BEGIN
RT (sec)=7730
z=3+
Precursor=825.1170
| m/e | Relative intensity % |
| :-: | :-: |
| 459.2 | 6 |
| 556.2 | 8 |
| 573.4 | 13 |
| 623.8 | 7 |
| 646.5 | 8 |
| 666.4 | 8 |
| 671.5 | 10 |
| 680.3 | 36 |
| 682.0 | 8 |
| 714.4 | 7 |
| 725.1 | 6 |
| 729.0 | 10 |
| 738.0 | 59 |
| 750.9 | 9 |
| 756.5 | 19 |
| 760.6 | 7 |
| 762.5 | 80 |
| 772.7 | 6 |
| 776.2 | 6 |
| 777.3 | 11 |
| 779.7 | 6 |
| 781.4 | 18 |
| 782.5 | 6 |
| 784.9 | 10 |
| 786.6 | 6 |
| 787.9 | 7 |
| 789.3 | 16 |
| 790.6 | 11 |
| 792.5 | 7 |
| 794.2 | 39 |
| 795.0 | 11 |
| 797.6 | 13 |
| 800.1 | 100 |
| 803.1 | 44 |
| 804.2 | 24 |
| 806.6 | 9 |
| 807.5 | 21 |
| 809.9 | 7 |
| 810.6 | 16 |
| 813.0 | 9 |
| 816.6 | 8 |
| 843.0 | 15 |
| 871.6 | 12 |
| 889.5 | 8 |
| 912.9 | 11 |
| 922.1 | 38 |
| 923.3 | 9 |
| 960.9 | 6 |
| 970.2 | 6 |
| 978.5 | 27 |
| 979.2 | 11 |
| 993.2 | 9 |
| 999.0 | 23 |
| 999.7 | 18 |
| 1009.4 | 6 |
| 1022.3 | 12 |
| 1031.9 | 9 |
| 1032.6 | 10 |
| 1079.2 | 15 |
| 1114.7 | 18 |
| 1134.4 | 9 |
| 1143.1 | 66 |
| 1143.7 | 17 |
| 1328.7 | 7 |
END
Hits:
#1 FLRSGDKIDITIDPIGTLSNQIG | firm
Calculated mass: 2472.3224 Da
Error: +2.7 ppm
Intensity explained: 54%
Bonds covered: 14 of 22
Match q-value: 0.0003
Precursor neutral mass: 2472.329 Da
Ions assigned: 459.2 -> b8 2+, 573.4 -> b10 2+, 623.8 -> b11 2+, 671.5 -> b12-H2O 2+, 680.3 -> b12 2+, 714.4 -> y7-H2O, 729.0 -> b13-H2O 2+, 738.0 -> b13 2+, 762.5 -> b21 3+, 789.3 -> y8, 800.1 -> b22 3+, 843.0 -> b15 2+, 871.6 -> b16 2+, 922.1 -> b17 2+, 978.5 -> b18 2+, 999.7 -> y10, 1022.3 -> b19 2+, 1032.6 -> b9, 1079.2 -> b20 2+, 1114.7 -> y11, 1143.1 -> b21 2+, 1328.7 -> y13

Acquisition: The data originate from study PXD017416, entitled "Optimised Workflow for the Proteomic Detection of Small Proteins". This sample is of Bacillus subtilis subsp. subtilis str. 168 origin. Proteolysis: trypsin. Acquired with CID fragmentation. Fragment tolerance: 0.5 m/z.